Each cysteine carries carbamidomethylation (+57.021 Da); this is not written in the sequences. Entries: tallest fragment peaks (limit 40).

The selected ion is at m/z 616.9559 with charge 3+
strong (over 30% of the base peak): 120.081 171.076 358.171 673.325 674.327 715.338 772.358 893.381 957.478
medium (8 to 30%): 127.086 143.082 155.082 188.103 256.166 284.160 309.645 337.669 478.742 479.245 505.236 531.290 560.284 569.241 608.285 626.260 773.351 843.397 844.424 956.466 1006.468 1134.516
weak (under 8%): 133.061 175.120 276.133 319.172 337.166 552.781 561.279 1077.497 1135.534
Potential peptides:
1) GPP[Oxidation]GPM[Oxidation]GPP[Oxidation]GLAGPP[Oxidation]GESGR 0.30
2) GPP[Oxidation]GP[Oxidation]MGPP[Oxidation]GLAGPP[Oxidation]GESGR 0.20
3) GP[Oxidation]P[Oxidation]GPMGPP[Oxidation]GLAGPP[Oxidation]GESGR 0.10
These differ only in where the modification sits.
Neutral mass: 1847.846 Da
Fragment matches under the best match: a2 (127.09), b2 (155.08), y1 (175.12), internal P[Oxidation]GL (284.16), y6 2+ (309.65), y3 (319.17), y7 2+ (358.17), y10 2+ (478.74), y5 (505.24), b6 (569.24), b7 (626.26), y7 (715.34), y8 (772.36), y9 (843.40), b10 (893.38), b11 (1006.47), b12 (1077.50), b13 (1134.52)

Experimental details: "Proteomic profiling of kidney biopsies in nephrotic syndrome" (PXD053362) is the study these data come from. The sample under study is from Homo sapiens. Sample details: material: laser-microdissected kidney biopsy tissue (FFPE); clinical group: idiopathic nephrotic syndrome. Enzyme used for proteolysis: trypsin. Instrument: Orbitrap Exploris 480; fragmentation: HCD.